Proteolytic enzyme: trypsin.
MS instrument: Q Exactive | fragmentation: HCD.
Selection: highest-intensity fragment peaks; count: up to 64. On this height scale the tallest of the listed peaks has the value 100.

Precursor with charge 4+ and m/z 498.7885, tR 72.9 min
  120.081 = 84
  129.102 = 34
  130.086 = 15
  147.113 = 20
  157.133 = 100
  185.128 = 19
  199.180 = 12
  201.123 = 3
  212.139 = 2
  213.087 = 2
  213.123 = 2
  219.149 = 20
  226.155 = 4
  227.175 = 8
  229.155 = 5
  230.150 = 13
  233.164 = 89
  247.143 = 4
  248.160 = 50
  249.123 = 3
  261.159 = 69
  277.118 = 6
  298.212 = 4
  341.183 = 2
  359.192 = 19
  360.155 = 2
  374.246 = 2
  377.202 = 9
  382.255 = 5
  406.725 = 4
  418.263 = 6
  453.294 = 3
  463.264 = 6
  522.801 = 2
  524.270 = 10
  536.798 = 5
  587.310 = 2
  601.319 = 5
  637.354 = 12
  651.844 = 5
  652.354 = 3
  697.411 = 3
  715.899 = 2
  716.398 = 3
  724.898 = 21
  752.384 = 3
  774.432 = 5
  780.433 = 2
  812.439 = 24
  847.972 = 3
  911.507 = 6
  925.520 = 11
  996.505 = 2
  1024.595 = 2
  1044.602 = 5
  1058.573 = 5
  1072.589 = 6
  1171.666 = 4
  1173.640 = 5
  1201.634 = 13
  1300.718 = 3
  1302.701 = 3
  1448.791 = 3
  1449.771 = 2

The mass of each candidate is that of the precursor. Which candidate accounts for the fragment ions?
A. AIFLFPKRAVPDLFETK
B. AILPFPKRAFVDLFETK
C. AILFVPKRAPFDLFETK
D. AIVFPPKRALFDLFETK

C
Ion types: b and y; matched: 8 for A, 9 for B, 13 for C and 7 for D.

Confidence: secure
Fragment assignments: 147.113 [y1+], 248.160 [y2+], 377.202 [y3+], 524.270 [y4+], 637.354 [y5+], 752.384 [y6+], 996.505 [y8+], 1448.791 [y12+], 724.898 [y12++], 774.432 [y13++], 847.972 [y14++], 185.128 [b2+], 298.212 [b3+], 129.102 [y1-H2O+], 130.086 [y1-NH3+], 230.150 [y2-H2O+], 359.192 [y3-H2O+], 715.899 [y12-H2O++], 157.133 [a2+], 199.180 [internal IL-CO], 219.149 [internal FV-CO], 226.155 [internal PK], 227.175 [internal IL], 233.164 [internal LF-CO], 247.143 [internal FV], 249.123 [internal FE-CO], 261.159 [internal LF], 277.118 [internal FE], 360.155 [internal PFD], 374.246 [internal ILF], 382.255 [internal PKR], 453.294 [internal PKRA], 697.411 [internal PKRAPF], 120.081 [imm F], 716.398 [y12-H2O++ M+1]